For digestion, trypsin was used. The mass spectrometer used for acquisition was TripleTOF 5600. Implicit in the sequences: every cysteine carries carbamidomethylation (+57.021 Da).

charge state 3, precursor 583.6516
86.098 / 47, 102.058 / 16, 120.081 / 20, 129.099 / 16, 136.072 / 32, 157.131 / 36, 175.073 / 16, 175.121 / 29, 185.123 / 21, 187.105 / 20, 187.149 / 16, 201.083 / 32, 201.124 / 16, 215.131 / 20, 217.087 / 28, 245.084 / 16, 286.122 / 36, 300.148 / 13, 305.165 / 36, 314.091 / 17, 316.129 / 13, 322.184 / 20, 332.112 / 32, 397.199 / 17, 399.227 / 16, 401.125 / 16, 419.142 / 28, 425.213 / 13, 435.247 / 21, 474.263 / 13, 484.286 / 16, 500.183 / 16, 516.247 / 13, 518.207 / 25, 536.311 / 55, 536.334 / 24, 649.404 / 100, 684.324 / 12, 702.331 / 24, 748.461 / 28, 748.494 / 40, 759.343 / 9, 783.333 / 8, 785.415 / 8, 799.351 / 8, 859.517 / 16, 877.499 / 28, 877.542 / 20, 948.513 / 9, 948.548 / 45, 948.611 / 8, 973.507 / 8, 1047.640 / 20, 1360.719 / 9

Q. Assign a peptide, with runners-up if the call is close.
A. ALVSSEDVAEVLTIFR
Confidence: 0.99

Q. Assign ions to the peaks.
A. 649.404 -> y5 | 536.311 -> y4 | 86.098 -> immonium L/I | 948.548 -> y8 | 157.131 -> a2 | 305.165 -> y2-NH3 | 175.121 -> y1 | 419.142 -> internal SSED | 748.461 -> y6 | 877.499 -> y7 | 702.331 -> b7 | 1047.640 -> y9 | 120.081 -> immonium F | 187.105 -> internal VS | 322.184 -> y2 | 859.517 -> y7-H2O | 684.324 -> b7-H2O | 1360.719 -> y12-H2O

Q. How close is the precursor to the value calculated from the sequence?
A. The theoretical value, m/z 583.6525, yields a relative error of -1.5 ppm.

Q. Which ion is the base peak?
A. Ion y5 is the peak at m/z 649.404: the last 5 residues (LTIFR), charge 1+.

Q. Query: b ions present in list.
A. b7.